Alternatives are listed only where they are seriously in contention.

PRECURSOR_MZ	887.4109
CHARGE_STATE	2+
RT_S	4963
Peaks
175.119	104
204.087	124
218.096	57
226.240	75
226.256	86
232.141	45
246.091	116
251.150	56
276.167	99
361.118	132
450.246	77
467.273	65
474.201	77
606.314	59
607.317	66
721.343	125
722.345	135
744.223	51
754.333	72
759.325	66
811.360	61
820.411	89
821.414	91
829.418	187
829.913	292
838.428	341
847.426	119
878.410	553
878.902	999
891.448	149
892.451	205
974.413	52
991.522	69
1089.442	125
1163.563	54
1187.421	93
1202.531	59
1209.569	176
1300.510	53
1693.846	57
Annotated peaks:
  175.12 y1
  232.14 y2
  1209.57 y10
  467.27 b4-H3PO4
  838.43 precursor-H3PO4 2+
  878.41 precursor-H2O 2+
  878.90 precursor-NH3 2+
Hits:
1. QRS(+79.97)IPSPYSYWPGR: 55%
Neutral mass: 1772.807 Da

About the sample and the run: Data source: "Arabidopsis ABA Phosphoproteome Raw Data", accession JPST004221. The sample was prepared from Arabidopsis thaliana. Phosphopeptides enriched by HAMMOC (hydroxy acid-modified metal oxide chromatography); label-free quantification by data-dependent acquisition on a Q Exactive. Sample details: strain: Col-0; genotype: wild type; material: root; treatment: abscisic acid (ABA); dose: 50 µM; time: 0 min; extract: phosphopeptide enrichment (HAMMOC). Digestion was done with trypsin. Acquisition details: instrument Q Exactive, fragmentation HCD.